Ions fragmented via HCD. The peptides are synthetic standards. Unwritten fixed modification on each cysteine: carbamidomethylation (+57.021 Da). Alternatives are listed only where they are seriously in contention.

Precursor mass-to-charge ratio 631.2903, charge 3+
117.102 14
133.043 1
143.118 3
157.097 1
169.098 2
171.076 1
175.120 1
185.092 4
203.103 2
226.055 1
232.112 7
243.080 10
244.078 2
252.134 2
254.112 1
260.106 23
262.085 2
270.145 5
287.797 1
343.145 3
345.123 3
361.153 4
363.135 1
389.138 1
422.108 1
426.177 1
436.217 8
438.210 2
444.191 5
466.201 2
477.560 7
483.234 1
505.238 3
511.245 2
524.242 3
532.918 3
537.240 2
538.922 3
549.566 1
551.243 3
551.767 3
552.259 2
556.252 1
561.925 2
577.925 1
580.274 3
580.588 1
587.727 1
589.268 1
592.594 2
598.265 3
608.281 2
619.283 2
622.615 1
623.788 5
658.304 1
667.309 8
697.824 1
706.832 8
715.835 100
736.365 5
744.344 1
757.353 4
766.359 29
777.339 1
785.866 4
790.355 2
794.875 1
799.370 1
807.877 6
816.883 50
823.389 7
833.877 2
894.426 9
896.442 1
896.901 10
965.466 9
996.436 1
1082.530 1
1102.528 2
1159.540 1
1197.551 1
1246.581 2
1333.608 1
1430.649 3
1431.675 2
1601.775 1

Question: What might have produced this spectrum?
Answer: VCTTPSSGHAASGKDSSSR
Confidence: 0.99

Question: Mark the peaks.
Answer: 133.043 imm. C(cam) | 157.097 internal PS-28 | 175.120 y1 | 185.092 internal PS | 203.103 internal TT | 232.112 a2 | 260.106 b2 | 262.085 internal CT | 343.145 b3-18 | 345.123 internal CTT-18 | 361.153 b3 | 363.135 internal CTT | 436.217 y4 | 444.191 b4-18 | 483.234 y10^2 | 511.245 y16^3 | 537.240 internal PSSGHA | 551.243 y5 | 551.767 y11^2 | 580.274 y12^2 | 598.265 b13-18^2 | 623.788 y13^2 | 658.304 y14-18^2 | 667.309 y14^2 | 706.832 y15-18^2 | 715.835 y15^2 | 736.365 y7 | 757.353 y16-18^2 | 766.359 y16^2 | 807.877 y17-18^2 | 816.883 y17^2 | 823.389 y8 | 894.426 y9 | 896.901 y18^2 | 965.466 y10 | 1102.528 y11 | 1159.540 y12 | 1246.581 y13 | 1333.608 y14 | 1430.649 y15